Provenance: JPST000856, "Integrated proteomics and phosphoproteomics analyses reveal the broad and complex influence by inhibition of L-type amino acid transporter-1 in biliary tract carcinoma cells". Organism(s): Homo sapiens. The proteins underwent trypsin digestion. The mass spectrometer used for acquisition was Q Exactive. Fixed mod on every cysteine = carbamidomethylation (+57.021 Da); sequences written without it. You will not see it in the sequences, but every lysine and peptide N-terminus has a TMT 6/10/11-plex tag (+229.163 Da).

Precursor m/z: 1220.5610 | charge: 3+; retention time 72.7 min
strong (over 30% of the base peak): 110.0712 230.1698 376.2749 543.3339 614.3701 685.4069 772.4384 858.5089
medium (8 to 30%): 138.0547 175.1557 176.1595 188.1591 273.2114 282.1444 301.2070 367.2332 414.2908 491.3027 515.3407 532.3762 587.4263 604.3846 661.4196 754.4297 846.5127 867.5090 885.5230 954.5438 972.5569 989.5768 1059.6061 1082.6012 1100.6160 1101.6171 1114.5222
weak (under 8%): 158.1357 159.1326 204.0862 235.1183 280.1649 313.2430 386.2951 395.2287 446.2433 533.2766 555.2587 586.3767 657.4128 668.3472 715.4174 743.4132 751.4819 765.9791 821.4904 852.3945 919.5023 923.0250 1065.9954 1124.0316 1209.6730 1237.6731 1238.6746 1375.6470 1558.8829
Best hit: ALEAASLSQHPPS[+79.9663]LCISDS[+79.9663]EEEEEERK
P(correct): 50%
Lower-ranked matches: ALEAASLSQHPPSLCIS[+79.9663]DS[+79.9663]EEEEEERK (prob. 40%); ALEAASLSQHPPS[+79.9663]LCIS[+79.9663]DSEEEEEERK (prob. 10%)
The peaks do not settle the modification site.
Organism: Homo sapiens | Measured neutral mass: 3658.661 Da
Marked peaks (top candidate): 110.07 is immonium H | 230.17 is cleaved tag | 235.12 is HP internal | 273.21 is a1+ | 301.21 is b1+ | 376.27 is y1+ | 386.30 is a2+ | 414.29 is b2+ | 515.34 is a3+ | 532.38 is y2+ | 543.33 is b3+ | 586.38 is a4+ | 614.37 is b4+ | 657.41 is a5+ | 661.42 is y3+ | 685.41 is b5+ | 754.43 is b6-H2O+ | 772.44 is b6+ | 867.51 is b7-H2O+ | 885.52 is b7+ | 919.50 is y5+ | 954.54 is b8-H2O+ | 972.56 is b8+ | 1082.60 is b9-H2O+ | 1100.62 is b9+ | 1101.62 is b9+ 13C | 1209.67 is a10+ | 1237.67 is b10+ | 1238.67 is b10+ 13C | 1375.65 is y9-H3PO4+